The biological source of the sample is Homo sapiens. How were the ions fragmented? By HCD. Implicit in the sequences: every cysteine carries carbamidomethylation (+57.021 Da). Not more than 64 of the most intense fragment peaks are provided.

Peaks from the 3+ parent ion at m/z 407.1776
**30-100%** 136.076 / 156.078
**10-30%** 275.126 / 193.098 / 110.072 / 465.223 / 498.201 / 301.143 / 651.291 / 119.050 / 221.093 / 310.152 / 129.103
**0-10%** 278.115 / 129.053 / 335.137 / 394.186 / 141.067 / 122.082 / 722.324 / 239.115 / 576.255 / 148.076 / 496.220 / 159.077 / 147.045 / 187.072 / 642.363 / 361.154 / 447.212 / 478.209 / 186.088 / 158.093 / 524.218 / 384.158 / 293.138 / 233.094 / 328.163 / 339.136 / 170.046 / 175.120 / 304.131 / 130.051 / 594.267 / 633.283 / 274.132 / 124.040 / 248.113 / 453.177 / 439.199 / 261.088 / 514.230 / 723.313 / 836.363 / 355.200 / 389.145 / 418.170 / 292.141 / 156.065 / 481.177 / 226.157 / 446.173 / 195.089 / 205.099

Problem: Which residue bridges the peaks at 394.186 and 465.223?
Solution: The spacing comes out at 71.037. That corresponds to alanine (A), residue mass 71.037.

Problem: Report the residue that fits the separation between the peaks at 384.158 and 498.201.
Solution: The match is asparagine (N): gap 114.043, residue mass 114.043.

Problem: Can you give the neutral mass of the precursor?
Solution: It is 1218.511 Da, since (m/z − 1.00728) × 3 gives that value.

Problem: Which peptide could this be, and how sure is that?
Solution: YGYNAGEATHH (99%)

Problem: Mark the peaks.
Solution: 110.072 (imm H), 136.076 (imm Y), 156.078 (y1), 158.093 (internal NA-CO), 159.077 (internal GE-CO), 186.088 (internal NA), 187.072 (internal GE), 193.098 (a2), 221.093 (b2), 239.115 (internal TH), 275.126 (y2-H2O), 278.115 (internal YN), 292.141 (internal ATH-H2O), 293.138 (y2), 310.152 (internal ATH), 335.137 (internal GYN), 384.158 (b3), 394.186 (y3), 439.199 (internal EATH), 447.212 (y4-H2O), 465.223 (y4), 481.177 (b4-NH3), 498.201 (b4), 524.218 (b10-NH3^2), 576.255 (y5-H2O), 594.267 (y5), 633.283 (y6-H2O), 651.291 (y6), 722.324 (y7), 836.363 (y8)

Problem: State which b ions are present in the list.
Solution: b2, b3 and b4.

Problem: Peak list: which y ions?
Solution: y1, y2, y3, y4, y5, y6, y7 and y8.

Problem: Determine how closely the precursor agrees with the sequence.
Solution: Calculated m/z 407.1757 implies an error of +4.6 ppm.